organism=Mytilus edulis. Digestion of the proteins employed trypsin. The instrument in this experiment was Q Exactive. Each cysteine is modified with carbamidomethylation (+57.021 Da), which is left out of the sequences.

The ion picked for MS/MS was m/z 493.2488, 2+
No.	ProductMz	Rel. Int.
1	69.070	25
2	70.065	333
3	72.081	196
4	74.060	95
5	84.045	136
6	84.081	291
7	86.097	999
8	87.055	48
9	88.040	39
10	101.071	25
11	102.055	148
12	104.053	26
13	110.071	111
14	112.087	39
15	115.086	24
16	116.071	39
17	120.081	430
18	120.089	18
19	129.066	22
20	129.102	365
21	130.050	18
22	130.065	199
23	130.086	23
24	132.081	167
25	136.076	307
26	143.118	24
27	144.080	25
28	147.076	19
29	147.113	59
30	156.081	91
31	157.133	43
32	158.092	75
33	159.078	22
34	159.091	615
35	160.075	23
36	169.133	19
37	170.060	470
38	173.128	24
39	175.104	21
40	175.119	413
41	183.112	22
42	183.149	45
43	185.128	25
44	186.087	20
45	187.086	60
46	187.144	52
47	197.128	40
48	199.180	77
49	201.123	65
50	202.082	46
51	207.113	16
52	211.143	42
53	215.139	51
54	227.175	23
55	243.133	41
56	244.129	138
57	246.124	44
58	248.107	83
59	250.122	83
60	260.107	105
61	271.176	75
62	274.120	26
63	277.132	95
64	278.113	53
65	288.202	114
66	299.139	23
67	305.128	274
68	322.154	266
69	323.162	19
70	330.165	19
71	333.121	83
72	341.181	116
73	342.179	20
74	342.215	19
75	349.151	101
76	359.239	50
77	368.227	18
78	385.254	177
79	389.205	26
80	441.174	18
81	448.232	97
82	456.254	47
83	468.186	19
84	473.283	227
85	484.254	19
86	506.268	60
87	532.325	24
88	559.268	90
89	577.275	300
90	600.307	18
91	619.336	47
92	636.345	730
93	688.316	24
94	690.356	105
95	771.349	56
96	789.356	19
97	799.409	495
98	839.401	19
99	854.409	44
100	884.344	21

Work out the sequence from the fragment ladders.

The neutral mass of the precursor (m/z 493.2488, 2+) is 984.483 Da.

y ions read from the C-terminal end; the starting point is water plus a proton (19.018):
y1 175.119: +156.101 = R
y2 288.202: +113.083 = L/I
y3 359.239: +71.037 = A
y4 473.283: +114.044 = N
y5 636.345: +163.062 = Y
y6 799.409: +163.064 = Y
Delta mass, final y ion to intact peptide (MH+): 186.08 = W

The matched peptide is WYYNALR, calculated mass 984.482 Da. The masses do not tell L from I, so that choice is not read from the ladders.

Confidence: 0.99
Identified fragments:
86.097 L/I immonium
87.055 N immonium
112.087 R-NH3 immonium
136.076 Y immonium
158.092 y_1-NH3
159.091 W immonium
175.119 y_1
271.176 y_2-NH3
288.202 y_2
322.154 a_2
342.215 y_3-NH3
349.151 int(YNA)
359.239 y_3
441.174 int(YYN)
456.254 y_4-NH3
473.283 y_4
636.345 y_5
799.409 y_6